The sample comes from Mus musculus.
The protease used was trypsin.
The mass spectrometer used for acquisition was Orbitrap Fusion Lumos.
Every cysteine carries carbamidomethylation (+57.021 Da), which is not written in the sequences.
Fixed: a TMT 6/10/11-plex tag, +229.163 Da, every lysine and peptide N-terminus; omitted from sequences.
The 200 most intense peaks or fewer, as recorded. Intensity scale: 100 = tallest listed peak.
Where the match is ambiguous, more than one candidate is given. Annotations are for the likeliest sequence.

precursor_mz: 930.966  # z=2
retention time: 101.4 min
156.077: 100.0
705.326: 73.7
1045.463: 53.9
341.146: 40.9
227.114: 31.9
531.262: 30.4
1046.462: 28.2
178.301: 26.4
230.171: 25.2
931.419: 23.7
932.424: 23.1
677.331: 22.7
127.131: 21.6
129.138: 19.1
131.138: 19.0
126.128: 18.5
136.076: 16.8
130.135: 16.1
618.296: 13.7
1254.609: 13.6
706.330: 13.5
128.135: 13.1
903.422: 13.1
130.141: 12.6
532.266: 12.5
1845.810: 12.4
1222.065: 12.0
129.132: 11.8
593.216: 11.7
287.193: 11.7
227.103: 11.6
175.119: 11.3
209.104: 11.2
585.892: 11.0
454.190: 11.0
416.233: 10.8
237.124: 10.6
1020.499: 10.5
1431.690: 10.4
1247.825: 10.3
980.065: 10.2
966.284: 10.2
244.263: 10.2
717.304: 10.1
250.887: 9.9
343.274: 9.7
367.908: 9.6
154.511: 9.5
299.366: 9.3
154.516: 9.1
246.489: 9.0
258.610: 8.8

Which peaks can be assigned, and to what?
156.077	y1 +H
227.114	y2 +A
287.193	b1 +G
416.233	b2 +E
531.262	b3 +D
618.296	b4 +S
705.326	b5 +S
1045.463	b8 +PEN
209.104	y2-H2O
1254.609	b10-NH3
677.331	a5
227.103	internal PE
341.146	internal PEN
136.076	immonium Y
230.171	intact tag
126.128	tag reporter
127.131	tag reporter
128.135	tag reporter
129.132	tag reporter
129.138	tag reporter
130.135	tag reporter
130.141	tag reporter
131.138	tag reporter
532.266	b3+i
706.330	b5+i
1046.462	b8+i

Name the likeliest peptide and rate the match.
1. GEDSSPENILTYVAH | 0.99

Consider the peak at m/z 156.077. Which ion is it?
The annotation at m/z 156.077 is y1, which stands for the last residue (H), charge 1+.

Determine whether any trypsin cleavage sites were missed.
The peptide contains none.

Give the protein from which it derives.
Receptor-type tyrosine-protein phosphatase N2 (Ptprn2, P80560), residues 181 to 195.